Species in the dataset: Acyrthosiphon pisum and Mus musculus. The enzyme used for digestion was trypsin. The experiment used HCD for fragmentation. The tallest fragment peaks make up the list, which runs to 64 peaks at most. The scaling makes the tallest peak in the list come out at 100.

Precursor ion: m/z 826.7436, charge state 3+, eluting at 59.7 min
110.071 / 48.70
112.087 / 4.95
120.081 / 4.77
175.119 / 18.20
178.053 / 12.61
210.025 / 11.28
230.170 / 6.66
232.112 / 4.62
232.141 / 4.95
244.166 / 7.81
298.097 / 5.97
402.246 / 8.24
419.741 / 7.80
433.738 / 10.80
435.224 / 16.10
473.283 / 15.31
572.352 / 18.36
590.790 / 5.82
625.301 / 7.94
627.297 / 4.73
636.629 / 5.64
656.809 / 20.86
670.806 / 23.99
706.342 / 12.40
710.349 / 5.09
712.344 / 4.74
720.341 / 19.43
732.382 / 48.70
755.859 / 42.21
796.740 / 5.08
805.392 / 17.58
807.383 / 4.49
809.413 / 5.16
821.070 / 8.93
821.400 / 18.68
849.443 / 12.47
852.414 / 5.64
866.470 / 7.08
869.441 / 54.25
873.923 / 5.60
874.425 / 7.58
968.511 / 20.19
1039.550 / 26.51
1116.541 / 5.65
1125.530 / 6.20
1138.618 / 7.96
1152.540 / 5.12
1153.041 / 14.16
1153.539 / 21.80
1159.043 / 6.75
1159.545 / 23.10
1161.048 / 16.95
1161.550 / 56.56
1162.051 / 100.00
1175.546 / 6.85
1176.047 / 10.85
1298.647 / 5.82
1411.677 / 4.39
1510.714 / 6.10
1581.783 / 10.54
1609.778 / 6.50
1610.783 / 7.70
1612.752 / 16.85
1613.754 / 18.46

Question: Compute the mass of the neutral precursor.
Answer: 2477.209 Da = 3 × (m/z − 1.00728).

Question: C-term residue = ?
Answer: The residue is arginine (R).

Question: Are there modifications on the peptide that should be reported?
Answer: Yes, the peptide carries a TMTpro tag on the N-terminus, carbamidomethylation on C7, carbamidomethylation on C8 and carbamidomethylation on C13.

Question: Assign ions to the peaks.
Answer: 110.071 immonium H, 112.087 immonium R-NH3, 120.081 immonium F, 175.119 y1, 232.141 y2, 298.097 internal-HC(cam), 402.246 y4, 433.738 b4++, 435.224 y8++, 473.283 y5, 572.352 y6, 590.790 b7++, 670.806 b8++, 720.341 b9++, 732.382 y7, 755.859 b10++, 805.392 b11++, 821.070 parent-NH3+++, 821.400 parent-NH3+++ 13C, 849.443 b4-NH3, 852.414 y8-NH3, 866.470 b4, 869.441 y8, 873.923 b12++, 874.425 b12++ 13C, 968.511 y9, 1039.550 y10, 1138.618 y11, 1298.647 y12, 1510.714 b10, 1581.783 a11, 1609.778 b11, 1610.783 b11 13C, 1612.752 y15, 1613.754 y15 13C

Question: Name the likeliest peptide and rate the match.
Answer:
  (tmtpro)-FREEPGC(cam)C(cam)VAVHC(cam)VAGLGR: very high

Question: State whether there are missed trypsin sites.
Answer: Number missed: 1, directly after R2.

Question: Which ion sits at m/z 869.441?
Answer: Ion y8 is the peak at m/z 869.441: the last 8 residues (HCVAGLGR), charge 1+.

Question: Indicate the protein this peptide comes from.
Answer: Protein tyrosine phosphatase type IVA 2 (Ptp4a2, O70274, Mus musculus), residues 89 to 107.